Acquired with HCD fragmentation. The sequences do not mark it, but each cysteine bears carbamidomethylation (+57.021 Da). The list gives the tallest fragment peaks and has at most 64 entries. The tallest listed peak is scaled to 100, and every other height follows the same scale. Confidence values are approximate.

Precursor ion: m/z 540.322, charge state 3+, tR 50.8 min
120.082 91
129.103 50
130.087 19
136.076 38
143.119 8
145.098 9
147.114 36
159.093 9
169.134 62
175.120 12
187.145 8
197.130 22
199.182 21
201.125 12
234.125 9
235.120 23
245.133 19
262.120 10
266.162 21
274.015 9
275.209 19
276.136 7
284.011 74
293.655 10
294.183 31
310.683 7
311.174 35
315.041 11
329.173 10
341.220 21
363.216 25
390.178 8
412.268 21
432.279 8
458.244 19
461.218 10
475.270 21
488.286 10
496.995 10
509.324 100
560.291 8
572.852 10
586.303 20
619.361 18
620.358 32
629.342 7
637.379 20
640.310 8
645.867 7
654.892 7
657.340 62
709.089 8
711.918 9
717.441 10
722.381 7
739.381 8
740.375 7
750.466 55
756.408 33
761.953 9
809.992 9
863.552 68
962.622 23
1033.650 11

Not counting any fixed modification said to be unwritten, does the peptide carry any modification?
No, there is none to report.

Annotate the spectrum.
120.082 imm. F, 129.103 y1-H2O, 130.087 y1-NH3, 147.114 y1, 169.134 a2, 197.130 b2, 234.125 int(NF-CO), 235.120 int(PH), 262.120 int(NF), 266.162 int(HK), 275.209 y2, 276.136 int(FQ), 310.683 y5-NH3(2+), 311.174 b3, 363.216 int(PHK), 390.178 int(NFQ), 412.268 y3, 432.279 y7(2+), 458.244 b4, 461.218 int(NFQA), 509.324 y4, 572.852 y10-NH3(2+), 586.303 b5, 620.358 y5-NH3, 629.342 a6, 637.379 y5, 640.310 b6-NH3, 654.892 y11(2+), 657.340 b6, 711.918 y12(2+), 739.381 b7-NH3, 750.466 y6, 756.408 b7, 863.552 y7, 962.622 y8, 1033.650 y9

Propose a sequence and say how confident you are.
PVNFQAVLLQPHKK [99%]

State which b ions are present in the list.
b2, b3, b4, b5, b6 and b7.

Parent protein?
V-type proton ATPase subunit C 2 (ATP6V1C2, Q8NEY4), residues 358 to 371.

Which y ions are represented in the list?
y1, y2, y3, y4, y5, y6, y7, y8, y9, y11 and y12.